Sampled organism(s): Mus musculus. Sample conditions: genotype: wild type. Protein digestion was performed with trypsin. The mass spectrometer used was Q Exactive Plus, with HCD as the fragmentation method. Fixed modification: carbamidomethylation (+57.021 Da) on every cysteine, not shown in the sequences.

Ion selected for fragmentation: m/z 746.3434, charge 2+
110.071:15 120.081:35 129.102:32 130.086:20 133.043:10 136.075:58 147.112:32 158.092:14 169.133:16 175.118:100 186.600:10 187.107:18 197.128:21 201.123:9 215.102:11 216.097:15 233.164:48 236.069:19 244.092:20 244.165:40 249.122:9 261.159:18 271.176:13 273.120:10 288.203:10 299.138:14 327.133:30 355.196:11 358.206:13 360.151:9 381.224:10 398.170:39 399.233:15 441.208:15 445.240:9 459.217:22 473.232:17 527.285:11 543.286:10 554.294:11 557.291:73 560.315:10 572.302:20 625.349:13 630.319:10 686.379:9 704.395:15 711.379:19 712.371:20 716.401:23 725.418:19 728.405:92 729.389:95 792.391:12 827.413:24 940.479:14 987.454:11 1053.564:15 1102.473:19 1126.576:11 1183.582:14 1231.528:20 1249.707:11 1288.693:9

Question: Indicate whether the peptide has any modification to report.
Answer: Nope.

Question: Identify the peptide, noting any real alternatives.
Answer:
1. IFEDCGNVPSEPK (prob. 0.99)

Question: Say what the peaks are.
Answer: 120.08 immonium F, 129.10 y1-18, 130.09 y1-17, 133.04 immonium C(cam), 147.11 y1, 233.16 a2, 244.17 y2, 261.16 b2, 355.20 y3-18, 557.29 y5, 987.45 y9, 1102.47 y10, 1231.53 y11

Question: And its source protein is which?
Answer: Sodium/potassium-transporting ATPase subunit beta-1 (Atp1b1, P14094), residues 122 to 134.

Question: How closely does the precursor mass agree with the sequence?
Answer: Calculated m/z: 746.3428; error: +0.7 ppm.